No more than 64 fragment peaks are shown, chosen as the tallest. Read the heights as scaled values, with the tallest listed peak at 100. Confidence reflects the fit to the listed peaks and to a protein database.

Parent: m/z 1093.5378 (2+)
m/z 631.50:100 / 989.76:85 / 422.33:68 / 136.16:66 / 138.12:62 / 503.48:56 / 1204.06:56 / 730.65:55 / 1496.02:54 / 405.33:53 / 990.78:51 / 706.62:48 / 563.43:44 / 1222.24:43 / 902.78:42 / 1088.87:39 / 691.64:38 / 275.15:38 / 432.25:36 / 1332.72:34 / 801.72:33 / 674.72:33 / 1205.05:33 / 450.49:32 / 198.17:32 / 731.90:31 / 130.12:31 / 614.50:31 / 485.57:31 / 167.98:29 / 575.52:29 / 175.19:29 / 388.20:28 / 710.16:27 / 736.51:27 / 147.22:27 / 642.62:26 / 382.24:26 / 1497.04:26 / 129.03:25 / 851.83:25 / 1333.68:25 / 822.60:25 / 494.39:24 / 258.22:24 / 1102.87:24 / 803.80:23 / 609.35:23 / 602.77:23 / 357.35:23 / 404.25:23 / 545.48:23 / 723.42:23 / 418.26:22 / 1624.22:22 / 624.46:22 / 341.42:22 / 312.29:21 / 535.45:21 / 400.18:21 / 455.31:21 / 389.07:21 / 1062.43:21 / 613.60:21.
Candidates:
#1 YAGSALQYEDVSTAVQN[+0.9840]LQK (prob. 0.90)
Precursor error: +3.3 ppm
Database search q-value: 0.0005
From protein: Vesicle trafficking 1 (VTA1, A0A8D0P8C3)
Residues: 308-327
Organism: Sus scrofa
Measured neutral mass: 2185.061 Da
Assignments:
ion	m/z
y1 +K	147.22
y2 +Q	275.15
y3 +L	388.20
y4 +N[+0.9840]	503.48
y5 +Q	631.50
y6 +V	730.65
y7 +A	801.72
y8 +T	902.78
y9 +S	989.76
y10 +V	1088.87
y11 +D	1204.06
y11^2+	602.77
y12 +E	1332.72
y13 +Y	1496.02
y14 +Q	1624.22
b5	450.49
b6 +L	563.43
b7 +Q	691.64
y4-H2O	485.57
y5-H2O	613.60
y14-H2O^2+	803.80
b6-H2O	545.48
a6	535.45
y9 M+1	990.78
y11 M+1	1205.05
y12 M+1	1333.68
y13 M+1	1497.04

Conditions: Species: Sus scrofa domesticus. Experimental condition: strain: Yorkshire; material: seminal plasma extracellular vesicles; extract: ultracentrifugation-isolated vesicles, urea lysis, FASP trypsin digest. Proteins were proteolysed with trypsin. Fragmentation: HCD; instrument: Orbitrap Fusion. Fragment tolerance: 0.5 m/z.